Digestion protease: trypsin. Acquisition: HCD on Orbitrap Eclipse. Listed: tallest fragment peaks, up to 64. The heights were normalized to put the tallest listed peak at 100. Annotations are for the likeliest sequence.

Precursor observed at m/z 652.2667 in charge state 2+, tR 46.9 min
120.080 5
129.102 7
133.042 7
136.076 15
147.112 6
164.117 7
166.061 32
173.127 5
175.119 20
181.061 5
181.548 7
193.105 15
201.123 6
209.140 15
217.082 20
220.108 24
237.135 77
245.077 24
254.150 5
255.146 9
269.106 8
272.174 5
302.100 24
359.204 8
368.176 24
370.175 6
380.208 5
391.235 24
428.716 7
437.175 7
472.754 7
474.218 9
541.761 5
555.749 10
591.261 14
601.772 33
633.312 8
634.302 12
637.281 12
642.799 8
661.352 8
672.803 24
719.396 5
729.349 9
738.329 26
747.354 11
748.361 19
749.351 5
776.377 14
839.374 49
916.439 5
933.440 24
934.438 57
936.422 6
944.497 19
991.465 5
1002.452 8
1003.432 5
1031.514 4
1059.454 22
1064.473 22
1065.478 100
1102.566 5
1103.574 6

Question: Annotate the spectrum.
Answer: 175.119 y1 +R, 272.174 y2 +P, 359.204 y3 +S, 591.261 y5 +CE, 738.329 y6 +F, 839.374 y7 +T, 1002.452 y8 +Y, 1059.454 y9 +G, 245.077 b2 +DE, 302.100 b3 +G, 255.146 y2-NH3, 217.082 a2, 120.080 immonium F, 136.076 immonium Y

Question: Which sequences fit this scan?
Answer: DEGYTFCESPR
P(correct): 99%

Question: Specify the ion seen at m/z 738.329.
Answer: Ion: y6. m/z: 738.329. Corresponds to the last 6 residues (FCESPR), charge 1+.

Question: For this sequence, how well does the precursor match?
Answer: theoretical_mz=652.2666; error=+0.1 ppm.

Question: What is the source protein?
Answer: Mucin-5AC (MUC5AC, P98088), residues 1610 to 1620.

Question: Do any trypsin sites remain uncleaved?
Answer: None were missed.